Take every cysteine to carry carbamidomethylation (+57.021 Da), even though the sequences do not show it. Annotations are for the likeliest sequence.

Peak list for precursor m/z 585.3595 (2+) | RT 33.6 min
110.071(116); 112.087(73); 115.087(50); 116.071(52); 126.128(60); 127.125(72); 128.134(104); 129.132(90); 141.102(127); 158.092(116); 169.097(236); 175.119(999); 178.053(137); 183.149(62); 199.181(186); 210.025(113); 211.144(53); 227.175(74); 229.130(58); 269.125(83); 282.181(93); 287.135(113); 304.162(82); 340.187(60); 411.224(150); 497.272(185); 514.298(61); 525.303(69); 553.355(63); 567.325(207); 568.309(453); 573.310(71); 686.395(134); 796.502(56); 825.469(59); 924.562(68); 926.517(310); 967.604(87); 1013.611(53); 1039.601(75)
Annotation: imm(R-NH3) 112.087; y1-NH3 158.092; y1 175.119; a2 199.181; b2 227.175; y2-NH3 229.130; y5 573.310; y6 686.395; b7 796.502; y7-NH3 825.469; b8 924.562; y8-NH3 926.517; y9-NH3 1039.601
Ranked matches:
- IITRIQAQAR (confidence 0.99)
Molecular formula: C50H92N18O14
Error: +0.3 ppm
Bond coverage: 6 of 9
Protein's organism: Mus musculus
Residues whose order the peaks leave open: T3-R4, Q6-A7

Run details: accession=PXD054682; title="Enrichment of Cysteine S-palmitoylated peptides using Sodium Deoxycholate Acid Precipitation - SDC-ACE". The study's record names Acyrthosiphon pisum and Mus musculus. The study introduces SDC-ACE, an enrichment method for S-palmitoylated peptides based on their co-precipitation with sodium deoxycholate under acidic conditions. It is applied to mouse brain, to six mouse tissues compared by TMTpro labelling, and to brains of diabetic db/db mice versus wild type. The sample: material: tissue membrane protein fraction (pooled TMT mix of six tissues); tmt channels: kidney, heart, brain, liver, brown adipose tissue, white adipose tissue (2 replicates each), tissue mixture; extract: SDC-ACE enriched de-palmitoylated peptides; method: TMTpro labelling, high pH RP fractionation, Orbitrap Exploris 480, HCD; fraction: high pH fraction 02. Digestion protease: trypsin. Fragmentation by HCD.